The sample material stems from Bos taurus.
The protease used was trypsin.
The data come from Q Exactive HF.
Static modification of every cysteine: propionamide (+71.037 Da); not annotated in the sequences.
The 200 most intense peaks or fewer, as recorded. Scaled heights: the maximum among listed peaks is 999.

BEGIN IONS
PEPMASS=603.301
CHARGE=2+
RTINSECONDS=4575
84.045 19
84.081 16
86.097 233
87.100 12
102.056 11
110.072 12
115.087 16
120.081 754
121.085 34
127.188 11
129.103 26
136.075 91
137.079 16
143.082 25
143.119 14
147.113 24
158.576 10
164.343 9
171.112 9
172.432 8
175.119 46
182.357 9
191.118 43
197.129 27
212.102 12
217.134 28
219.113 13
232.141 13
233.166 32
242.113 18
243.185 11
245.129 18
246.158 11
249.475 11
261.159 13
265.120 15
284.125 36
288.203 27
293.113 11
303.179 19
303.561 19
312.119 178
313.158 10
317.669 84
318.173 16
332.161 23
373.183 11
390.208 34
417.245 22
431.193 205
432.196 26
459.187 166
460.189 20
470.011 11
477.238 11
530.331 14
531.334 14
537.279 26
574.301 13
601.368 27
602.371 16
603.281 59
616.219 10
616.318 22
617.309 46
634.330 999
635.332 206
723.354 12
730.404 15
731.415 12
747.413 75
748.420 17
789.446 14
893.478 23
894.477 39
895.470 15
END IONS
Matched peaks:
y1 +R	175.119
y2 +G	232.141
y3 +A	303.179
y4 +S	390.208
y5 +F	537.279
y6 +P	634.330
y6^2	317.669
y7 +I	747.413
y8 +F	894.477
b3 +[Gln->pyro-Glu]-QEA	312.119
b4 +F	459.187
y4-NH3	373.183
y6-H2O	616.318
y6-NH3	617.309
a1	84.045
a3	284.125
a4	431.193
int(AF-CO)	191.118
int(PF-CO)	217.134
int(AF)	219.113
int(FI-CO)	233.166
int(PF)	245.129
int(FI)	261.159
int(PFS)	332.161
imm(L/I)	86.097
imm(E)	102.056
imm(F)	120.081
imm(L/I) isotope	87.100
imm(F) isotope	121.085
y6^2 isotope	318.173
a4 isotope	432.196
b4 isotope	460.189
y6 isotope	635.332
y7 isotope	748.420
Putative IDs:
1. [Gln->pyro-Glu]-QEAFIPFSAGR 99%
PTMs: cyclisation to pyroglutamate on the N-terminus
Elemental formula: C56H80N14O16
Intensity explained: 82%
Precursor neutral mass: 1204.587 Da
Probably mixed in: AAVPSGASTGIYEALELR (3+, m/z 602.32): b2 143.082, y2 288.203, y3 417.245, y4 530.331, y5 601.368, y6 730.404